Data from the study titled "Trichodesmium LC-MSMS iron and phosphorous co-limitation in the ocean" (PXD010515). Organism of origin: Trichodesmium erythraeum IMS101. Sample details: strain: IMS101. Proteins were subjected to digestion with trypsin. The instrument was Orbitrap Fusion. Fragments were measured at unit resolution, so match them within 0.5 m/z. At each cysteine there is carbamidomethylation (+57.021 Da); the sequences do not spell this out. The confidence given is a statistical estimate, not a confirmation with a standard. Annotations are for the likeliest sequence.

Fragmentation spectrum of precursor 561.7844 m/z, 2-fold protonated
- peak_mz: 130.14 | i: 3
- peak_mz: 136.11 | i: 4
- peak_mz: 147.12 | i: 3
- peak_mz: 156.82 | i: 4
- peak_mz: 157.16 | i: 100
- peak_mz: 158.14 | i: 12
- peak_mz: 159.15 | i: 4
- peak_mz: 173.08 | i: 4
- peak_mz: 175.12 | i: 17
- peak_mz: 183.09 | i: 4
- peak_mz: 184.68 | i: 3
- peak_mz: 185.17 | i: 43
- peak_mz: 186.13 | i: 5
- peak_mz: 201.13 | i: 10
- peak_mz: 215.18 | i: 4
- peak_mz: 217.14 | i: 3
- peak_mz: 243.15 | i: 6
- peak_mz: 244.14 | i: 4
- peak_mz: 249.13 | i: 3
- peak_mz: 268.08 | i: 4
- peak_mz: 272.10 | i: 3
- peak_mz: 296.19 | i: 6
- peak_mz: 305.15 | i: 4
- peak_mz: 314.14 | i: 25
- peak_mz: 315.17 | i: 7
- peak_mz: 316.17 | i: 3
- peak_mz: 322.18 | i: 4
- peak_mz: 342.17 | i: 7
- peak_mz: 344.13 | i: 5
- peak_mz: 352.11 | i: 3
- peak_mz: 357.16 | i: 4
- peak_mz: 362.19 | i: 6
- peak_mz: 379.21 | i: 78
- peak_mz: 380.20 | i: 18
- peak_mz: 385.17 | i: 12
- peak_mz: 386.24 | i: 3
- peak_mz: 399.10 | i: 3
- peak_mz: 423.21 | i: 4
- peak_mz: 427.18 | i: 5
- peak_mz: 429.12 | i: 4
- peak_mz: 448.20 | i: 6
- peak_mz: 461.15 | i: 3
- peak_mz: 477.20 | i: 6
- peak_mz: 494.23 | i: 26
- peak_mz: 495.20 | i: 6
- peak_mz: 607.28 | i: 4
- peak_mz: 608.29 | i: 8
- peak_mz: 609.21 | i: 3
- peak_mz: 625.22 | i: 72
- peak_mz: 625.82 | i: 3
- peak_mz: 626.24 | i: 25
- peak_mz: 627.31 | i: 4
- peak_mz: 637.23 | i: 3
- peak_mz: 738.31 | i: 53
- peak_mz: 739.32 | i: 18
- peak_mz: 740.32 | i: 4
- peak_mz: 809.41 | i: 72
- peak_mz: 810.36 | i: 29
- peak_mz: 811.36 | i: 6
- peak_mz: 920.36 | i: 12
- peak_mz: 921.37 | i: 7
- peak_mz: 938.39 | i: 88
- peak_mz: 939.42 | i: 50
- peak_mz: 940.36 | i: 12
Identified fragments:
  175.12 y1
  322.18 y2
  379.21 y3
  494.23 y4
  625.22 y5
  738.31 y6
  809.41 y7
  938.39 y8
  185.17 b2
  314.14 b3
  385.17 b4
  305.15 y2-17
  362.19 y3-17
  477.20 y4-17
  607.28 y5-18
  608.29 y5-17
  920.36 y8-18
  296.19 b3-18
  157.16 a2
  357.16 a4
  380.20 y3 M+1
  386.24 b4 M+1
  495.20 y4 M+1
  609.21 y5-17 M+1
  739.32 y6 M+1
  810.36 y7 M+1
  939.42 y8 M+1
First choice: AIEAIMDGFR [almost certain, 99%]
PTMs: none | Chemical formula: C49H79N13O15S | Theoretical neutral mass: 1121.5539 Da | Error: +0.3 ppm | Bonds covered: 8 of 9 | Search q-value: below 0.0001 | From protein: Adenosylhomocysteinase (ahcY, Q111K6) | Organism: Trichodesmium erythraeum | Residues whose order the peaks leave open: A1-I2